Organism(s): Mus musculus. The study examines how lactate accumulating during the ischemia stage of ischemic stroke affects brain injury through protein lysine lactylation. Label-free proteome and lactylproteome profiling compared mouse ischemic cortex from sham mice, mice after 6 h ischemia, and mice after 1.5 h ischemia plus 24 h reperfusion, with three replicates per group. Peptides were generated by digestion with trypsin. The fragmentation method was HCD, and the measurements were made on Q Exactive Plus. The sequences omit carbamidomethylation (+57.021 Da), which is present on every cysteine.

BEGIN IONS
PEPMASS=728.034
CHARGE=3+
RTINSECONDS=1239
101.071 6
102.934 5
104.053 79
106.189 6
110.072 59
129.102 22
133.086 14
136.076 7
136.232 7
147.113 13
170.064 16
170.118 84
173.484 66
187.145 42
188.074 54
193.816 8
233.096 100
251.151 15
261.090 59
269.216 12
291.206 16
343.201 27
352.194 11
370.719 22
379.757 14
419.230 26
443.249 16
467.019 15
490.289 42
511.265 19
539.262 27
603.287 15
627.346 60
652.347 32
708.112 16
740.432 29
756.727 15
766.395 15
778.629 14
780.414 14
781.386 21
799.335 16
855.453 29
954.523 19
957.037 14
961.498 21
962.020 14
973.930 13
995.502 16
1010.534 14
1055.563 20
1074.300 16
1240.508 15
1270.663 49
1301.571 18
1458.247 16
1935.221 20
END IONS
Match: MESSINHISQTVDIHK[+86.0368]EK (probable, 90%)
Modified residues: hydroxyisobutyrylation on K16 | Elemental formula: C92H152N26O33S | Theoretical neutral mass: 2181.0736 Da | Intensity explained: 48% | Cleavages seen: 10 of 17 | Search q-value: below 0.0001 | Precursor neutral mass: 2181.080 Da | Order taken from the database: M1-E2, S3-H7, S9-Q10, K16-E17
Fragment matches: 147.113 -> y1, 490.289 -> y3, 627.346 -> y4, 740.432 -> y5, 370.719 -> y5(2+), 855.453 -> y6, 954.523 -> y7, 1055.563 -> y8, 1270.663 -> y10, 961.498 -> y16(2+), 261.090 -> b2, 799.335 -> b7, 129.102 -> y1-H2O, 419.230 -> y6-H2O(2+), 233.096 -> a2, 251.151 -> internal HI, 352.194 -> internal HK[+86.0368], 101.071 -> imm(Q), 104.053 -> imm(M), 110.072 -> imm(H)